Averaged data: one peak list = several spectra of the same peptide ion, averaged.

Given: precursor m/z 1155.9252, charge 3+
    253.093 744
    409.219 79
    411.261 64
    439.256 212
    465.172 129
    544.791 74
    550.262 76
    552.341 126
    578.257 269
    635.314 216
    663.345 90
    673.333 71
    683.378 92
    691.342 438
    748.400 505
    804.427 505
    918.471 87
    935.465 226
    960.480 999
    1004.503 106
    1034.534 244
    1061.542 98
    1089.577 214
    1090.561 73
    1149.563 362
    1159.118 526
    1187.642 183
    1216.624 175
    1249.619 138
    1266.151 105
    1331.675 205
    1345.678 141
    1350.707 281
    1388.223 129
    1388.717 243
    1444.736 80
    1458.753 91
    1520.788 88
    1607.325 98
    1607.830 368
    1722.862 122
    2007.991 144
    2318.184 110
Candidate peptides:
- DHPDLLIMVDPVIGDIDSGIYVKPDLPEAYR - 0.99
Modified residues: none
Chemical formula: C157H245N37O49S
Calculated monoisotopic mass: 3464.7538 Da
Taxon: Escherichia coli
Order not shown by the fragments: D1-H2, P3-D4, P11-V12, G14-D15, G19-I20, P24-D25, P27-E28, A29-R31
Identified fragments:
b2+ 253.09
y3+ 409.22
PDLL internal 439.26
b4+ 465.17
y9++ 544.79
a5+ 550.26
PDLLI internal 552.34
b5+ 578.26
y5+ 635.31
a6+ 663.35
b12++ 673.33
PDLLIM internal 683.38
b6+ 691.34
y6+ 748.40
b7+ 804.43
y16++ 918.47
b8+ 935.47
y8+ 960.48
y18++ 1004.50
b9+ 1034.53
b10+ 1149.56
y21++ 1159.12
y10+ 1187.64
y22++ 1216.62
y23++ 1266.15
y24++ 1331.68
b12+ 1345.68
y11+ 1350.71
y25++ 1388.22
y25++ isotope 1388.72
b13+ 1458.75
y13+ 1520.79
y29++ 1607.33
y14+ 1607.83
y15+ 1722.86
y18+ 2007.99

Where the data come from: The sample was prepared from Escherichia coli. The fragments were produced by HCD.